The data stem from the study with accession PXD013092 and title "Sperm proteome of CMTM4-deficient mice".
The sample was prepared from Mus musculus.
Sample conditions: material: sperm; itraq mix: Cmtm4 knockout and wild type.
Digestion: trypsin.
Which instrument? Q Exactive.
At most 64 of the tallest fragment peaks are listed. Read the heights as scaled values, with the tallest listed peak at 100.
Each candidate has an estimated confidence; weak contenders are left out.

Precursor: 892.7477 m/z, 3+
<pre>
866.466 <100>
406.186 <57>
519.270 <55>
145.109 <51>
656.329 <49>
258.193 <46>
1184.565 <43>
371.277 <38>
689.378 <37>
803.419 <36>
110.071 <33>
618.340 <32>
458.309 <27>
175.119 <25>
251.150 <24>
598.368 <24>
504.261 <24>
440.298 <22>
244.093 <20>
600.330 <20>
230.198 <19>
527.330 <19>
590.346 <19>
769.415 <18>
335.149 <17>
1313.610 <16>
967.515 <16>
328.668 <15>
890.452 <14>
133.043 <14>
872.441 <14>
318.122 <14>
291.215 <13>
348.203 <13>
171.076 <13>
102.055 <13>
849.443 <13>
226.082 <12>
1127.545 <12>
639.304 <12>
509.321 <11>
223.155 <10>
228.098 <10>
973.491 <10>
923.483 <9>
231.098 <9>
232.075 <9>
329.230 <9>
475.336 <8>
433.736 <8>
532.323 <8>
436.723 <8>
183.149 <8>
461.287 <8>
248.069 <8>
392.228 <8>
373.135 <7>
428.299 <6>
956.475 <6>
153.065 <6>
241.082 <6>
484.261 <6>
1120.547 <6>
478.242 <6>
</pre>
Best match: [iTRAQ4plex]-IISC[Carbamidomethyl]ANSTENEEGC[Carbamidomethyl]TPLHLAC[Carbamidomethyl]R (prob. 0.99)
Mods: an iTRAQ 4-plex tag on the N-terminus, carbamidomethylation on C4, carbamidomethylation on C14 and carbamidomethylation on C21
Molecular formula: C105[13C]3H178N33[15N]O39S3
Calculated mass: 2675.2224 Da
Precursor error: -0.4 ppm
Cleavages seen: 19 of 21
Organism: Mus musculus
What each peak is: 175.119 [y1] | 335.149 [y2] | 406.186 [y3] | 519.270 [y4] | 656.329 [y5] | 328.668 [y5++] | 769.415 [y6] | 866.466 [y7] | 433.736 [y7++] | 967.515 [y8] | 484.261 [y8++] | 1127.545 [y9] | 1184.565 [y10] | 1313.610 [y11] | 258.193 [b1] | 371.277 [b2] | 458.309 [b3] | 618.340 [b4] | 689.378 [b5] | 803.419 [b6] | 890.452 [b7] | 1120.547 [b9] | 318.122 [y2-NH3] | 639.304 [y5-NH3] | 849.443 [y7-NH3] | 440.298 [b3-H2O] | 600.330 [b4-H2O] | 872.441 [b7-H2O] | 973.491 [b8-H2O] | 230.198 [a1] | 590.346 [a4] | 223.155 [int LH-CO] | 226.082 [int EN-H2O] | 231.098 [int TE] | 232.075 [int C[Carbamidomethyl]A] | 244.093 [int EN] | 248.069 [int SC[Carbamidomethyl]] | 251.150 [int LH] | 348.203 [int PLH] | 373.135 [int ENE] | 461.287 [int PLHL] | 532.323 [int PLHLA] | 102.055 [Imm-E] | 110.071 [Imm-H] | 133.043 [Imm-C(cam)] | 145.109 [cleaved tag]